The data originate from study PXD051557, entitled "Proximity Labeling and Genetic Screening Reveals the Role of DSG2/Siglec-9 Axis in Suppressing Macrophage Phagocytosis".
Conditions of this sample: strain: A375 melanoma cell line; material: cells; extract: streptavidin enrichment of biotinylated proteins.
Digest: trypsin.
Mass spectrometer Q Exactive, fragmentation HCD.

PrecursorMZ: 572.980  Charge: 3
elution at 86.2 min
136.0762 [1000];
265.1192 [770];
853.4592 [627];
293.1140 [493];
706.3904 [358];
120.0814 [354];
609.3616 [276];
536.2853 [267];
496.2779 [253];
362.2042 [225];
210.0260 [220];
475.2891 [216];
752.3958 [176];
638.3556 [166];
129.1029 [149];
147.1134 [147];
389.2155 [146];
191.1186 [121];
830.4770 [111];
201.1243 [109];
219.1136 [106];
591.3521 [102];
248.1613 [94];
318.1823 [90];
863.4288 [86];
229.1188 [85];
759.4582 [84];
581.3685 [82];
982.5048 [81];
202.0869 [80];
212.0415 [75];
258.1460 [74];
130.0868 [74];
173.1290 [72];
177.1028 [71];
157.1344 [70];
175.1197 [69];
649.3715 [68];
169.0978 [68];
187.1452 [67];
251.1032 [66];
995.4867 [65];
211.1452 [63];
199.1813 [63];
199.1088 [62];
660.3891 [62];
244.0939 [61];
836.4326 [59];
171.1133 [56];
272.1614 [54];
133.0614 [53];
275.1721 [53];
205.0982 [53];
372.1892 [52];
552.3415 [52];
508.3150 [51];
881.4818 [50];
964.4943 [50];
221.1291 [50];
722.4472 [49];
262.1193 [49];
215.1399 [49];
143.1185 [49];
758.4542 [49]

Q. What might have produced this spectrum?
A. TPSPLILDQNYINTK - 0.99

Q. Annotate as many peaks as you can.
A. y1 +K = 147.11, y2 +T = 248.16, y3 +N = 362.20, y4 +I = 475.29, y5 +Y = 638.36, y6 +N = 752.40, y8 +DQ = 995.49, b2 +TP = 199.11, b5 +SPL = 496.28, b6 +I = 609.36, b7 +L = 722.45, y1-H2O = 129.10, y1-NH3 = 130.09, y7-NH3 = 863.43, b6-H2O = 591.35, a2 = 171.11, a3 = 258.15, a6 = 581.37, int PSPLI = 508.32, int PLILD = 552.34, Y immonium = 136.08